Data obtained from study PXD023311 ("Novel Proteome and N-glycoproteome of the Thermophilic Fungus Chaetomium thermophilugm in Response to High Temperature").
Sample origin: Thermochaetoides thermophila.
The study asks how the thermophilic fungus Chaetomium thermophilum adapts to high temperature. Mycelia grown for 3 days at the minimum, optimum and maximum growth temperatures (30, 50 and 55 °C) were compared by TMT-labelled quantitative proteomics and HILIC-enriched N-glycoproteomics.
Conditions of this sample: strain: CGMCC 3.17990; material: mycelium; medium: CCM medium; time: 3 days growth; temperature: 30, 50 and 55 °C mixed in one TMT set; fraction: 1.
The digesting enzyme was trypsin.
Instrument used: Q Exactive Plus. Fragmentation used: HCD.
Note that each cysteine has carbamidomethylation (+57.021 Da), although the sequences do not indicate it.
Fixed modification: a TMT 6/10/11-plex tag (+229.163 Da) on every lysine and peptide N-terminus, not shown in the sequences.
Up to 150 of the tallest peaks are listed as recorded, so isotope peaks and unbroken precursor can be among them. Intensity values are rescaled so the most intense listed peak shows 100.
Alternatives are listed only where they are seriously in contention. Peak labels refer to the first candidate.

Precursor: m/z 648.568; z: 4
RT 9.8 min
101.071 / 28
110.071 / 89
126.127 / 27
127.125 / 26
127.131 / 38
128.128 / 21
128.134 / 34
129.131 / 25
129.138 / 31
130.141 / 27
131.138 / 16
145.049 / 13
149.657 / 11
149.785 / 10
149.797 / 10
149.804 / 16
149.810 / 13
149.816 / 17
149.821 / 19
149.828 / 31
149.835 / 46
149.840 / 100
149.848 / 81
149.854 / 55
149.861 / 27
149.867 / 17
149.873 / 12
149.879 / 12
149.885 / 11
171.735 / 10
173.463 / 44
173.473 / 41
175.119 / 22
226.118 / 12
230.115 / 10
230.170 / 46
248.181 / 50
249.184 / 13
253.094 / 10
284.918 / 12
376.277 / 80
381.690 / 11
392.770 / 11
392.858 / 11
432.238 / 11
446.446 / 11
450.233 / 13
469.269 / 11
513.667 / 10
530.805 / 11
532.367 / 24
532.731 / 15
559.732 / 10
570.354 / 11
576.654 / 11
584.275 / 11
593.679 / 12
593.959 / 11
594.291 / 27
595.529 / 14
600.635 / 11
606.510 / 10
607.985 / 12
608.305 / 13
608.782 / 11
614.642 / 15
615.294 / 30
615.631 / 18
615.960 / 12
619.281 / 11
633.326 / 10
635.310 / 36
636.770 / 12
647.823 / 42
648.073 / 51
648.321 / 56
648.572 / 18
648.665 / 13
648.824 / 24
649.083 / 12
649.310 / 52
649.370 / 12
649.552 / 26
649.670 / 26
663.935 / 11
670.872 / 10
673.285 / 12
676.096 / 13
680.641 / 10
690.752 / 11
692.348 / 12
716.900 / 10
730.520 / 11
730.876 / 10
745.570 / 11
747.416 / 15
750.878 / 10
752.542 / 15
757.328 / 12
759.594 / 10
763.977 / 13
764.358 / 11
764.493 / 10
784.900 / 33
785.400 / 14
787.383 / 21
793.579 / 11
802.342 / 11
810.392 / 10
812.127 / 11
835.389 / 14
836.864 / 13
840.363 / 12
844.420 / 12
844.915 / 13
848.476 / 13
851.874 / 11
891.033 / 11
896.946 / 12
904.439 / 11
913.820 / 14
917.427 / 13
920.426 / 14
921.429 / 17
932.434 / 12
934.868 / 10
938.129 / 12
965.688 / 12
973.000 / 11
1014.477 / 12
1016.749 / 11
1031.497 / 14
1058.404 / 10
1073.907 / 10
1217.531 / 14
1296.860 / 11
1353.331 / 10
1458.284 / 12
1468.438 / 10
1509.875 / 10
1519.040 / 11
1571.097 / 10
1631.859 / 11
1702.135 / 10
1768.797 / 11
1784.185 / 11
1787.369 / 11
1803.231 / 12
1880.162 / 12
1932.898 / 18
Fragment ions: y1 at 175.119, y4 at 450.233, y6 at 635.310, y7 at 764.358, y8 at 835.389, y15 2+ at 757.328, b11 2+ at 784.900, b6-H2O 2+ at 530.805, prec 4+ at 648.572, imm(Q) at 101.071, cleaved tag at 230.170, reporter at 126.127, reporter at 127.125, reporter at 127.131, reporter at 128.128, reporter at 128.134, reporter at 129.131, reporter at 129.138, reporter at 130.141, reporter at 131.138, prec 4+ isotope at 648.824, b11 2+ isotope at 785.400
Suggested sequence: TKSESSSNSSDSTAEGQSTSR
Probability: 0.90
Mods: only the fixed ones
Chemical formula: C95[13C]8H173N29[15N]2O46
Monoisotopic mass: 2590.2360 Da
Bond coverage: 7 of 20
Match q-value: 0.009
Protein: O-methyltransferase C-terminal domain-containing protein (CTHT_0014040, G0S1L6)